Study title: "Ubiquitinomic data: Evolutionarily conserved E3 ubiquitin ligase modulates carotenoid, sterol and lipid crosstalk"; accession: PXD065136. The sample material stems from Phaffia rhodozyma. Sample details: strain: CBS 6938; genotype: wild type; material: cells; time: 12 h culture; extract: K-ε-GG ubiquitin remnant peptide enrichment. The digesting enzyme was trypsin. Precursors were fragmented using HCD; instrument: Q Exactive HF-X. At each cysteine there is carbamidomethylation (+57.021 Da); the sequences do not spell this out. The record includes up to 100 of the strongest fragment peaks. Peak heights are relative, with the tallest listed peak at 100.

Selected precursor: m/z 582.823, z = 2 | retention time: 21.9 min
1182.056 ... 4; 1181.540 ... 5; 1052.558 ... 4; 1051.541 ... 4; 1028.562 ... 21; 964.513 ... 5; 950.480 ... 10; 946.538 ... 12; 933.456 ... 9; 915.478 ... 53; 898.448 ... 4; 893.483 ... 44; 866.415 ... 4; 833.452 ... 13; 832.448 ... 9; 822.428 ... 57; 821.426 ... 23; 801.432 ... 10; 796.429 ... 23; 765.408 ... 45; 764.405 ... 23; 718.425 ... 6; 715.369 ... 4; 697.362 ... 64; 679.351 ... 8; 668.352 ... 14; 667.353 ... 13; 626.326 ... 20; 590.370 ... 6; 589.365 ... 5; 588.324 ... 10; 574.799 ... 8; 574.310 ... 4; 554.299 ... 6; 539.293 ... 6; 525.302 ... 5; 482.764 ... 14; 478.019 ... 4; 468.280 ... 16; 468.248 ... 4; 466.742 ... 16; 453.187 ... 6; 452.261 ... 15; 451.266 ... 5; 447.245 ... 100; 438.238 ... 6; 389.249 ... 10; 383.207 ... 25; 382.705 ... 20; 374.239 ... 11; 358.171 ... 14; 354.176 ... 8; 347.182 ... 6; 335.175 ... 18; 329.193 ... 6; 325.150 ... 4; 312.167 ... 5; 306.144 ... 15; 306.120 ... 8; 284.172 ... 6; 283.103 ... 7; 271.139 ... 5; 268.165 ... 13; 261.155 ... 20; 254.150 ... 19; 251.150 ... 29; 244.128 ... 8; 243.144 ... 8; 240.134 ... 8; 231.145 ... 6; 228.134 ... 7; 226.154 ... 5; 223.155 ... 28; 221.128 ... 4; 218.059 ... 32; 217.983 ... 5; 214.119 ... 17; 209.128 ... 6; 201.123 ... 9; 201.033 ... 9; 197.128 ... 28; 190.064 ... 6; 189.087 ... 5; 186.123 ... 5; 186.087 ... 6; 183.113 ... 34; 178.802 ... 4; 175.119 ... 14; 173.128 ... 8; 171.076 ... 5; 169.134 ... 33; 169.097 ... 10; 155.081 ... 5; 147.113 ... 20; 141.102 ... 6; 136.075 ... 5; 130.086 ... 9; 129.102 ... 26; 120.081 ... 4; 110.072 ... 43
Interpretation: LSAPVASSPAHK
Certainty: confident, 99%
Modified residues: none
Elemental formula: C51H85N15O16
Explained intensity: 36%
Bonds covered: 9 of 11
Observed mass: 1163.631 Da
Matched peaks:
imm. H 110.072
y1-H2O 129.102
y1-NH3 130.086
y1 147.113
a2 173.128
b2-H2O 183.113
b2 201.123
b3-H2O 254.150
int(APV) 268.165
y2 284.172
y9-H2O^2 438.238
y9^2 447.245
y4 452.261
b5 468.280
y10^2 482.764
y5 539.293
precursor-NH3^2 574.310
y6 626.326
y7-H2O 679.351
y7 697.362
y8 796.429
y9 893.483
y10 964.513